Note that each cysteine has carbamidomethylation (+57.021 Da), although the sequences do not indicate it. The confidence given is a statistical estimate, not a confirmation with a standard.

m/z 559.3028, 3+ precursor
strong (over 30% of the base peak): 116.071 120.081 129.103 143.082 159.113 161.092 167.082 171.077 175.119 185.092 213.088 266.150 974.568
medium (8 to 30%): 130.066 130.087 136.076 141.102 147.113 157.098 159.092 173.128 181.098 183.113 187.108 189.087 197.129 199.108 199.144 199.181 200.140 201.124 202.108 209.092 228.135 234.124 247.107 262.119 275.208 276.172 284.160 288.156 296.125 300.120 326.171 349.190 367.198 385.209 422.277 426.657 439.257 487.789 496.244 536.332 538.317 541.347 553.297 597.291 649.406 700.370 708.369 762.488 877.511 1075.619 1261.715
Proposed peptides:
- STEPSVTPDLLNFKK [firm]
Modified residues: none
Elemental formula: C75H122N18O25
Calculated mass: 1674.8829 Da
Precursor mass error: +2.2 ppm
Backbone bonds with an ion: 10 of 14
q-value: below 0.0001
From protein: Myosin phosphatase Rho-interacting protein (MPRIP, Q6WCQ1)
Protein positions: 377-391
Observed mass: 1674.887 Da
Labelled peaks: 147.113: y1, 275.208: y2, 422.277: y3, 649.406: y5, 762.488: y6, 877.511: y7, 439.257: y7²⁺, 974.568: y8, 487.789: y8²⁺, 1075.619: y9, 538.317: y9²⁺, 1261.715: y11, 189.087: b2, 129.103: y1-H2O, 130.087: y1-NH3, 171.077: b2-H2O, 300.120: b3-H2O, 161.092: a2, 553.297: prec-H2O³⁺, 266.150: internal PSV-H2O, 284.160: internal PSV, 288.156: internal SVT, 326.171: internal PDL, 385.209: internal PSVT, 597.291: internal PSVTPD, 700.370: internal PDLLNF, 120.081: imm. F

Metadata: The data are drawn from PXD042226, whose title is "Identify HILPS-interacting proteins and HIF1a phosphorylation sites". The biological material was derived from Homo sapiens. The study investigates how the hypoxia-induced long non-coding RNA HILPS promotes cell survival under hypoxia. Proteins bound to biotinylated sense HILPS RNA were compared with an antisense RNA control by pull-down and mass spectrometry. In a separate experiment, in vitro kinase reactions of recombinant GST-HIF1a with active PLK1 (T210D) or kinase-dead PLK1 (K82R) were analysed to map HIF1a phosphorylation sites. Experimental condition: material: in vitro kinase reaction (recombinant GST-HIF1a); treatment: kinase: PLK1 T210D (active). The protease used was trypsin. Note that the data were acquired on Q Exactive with HCD fragmentation.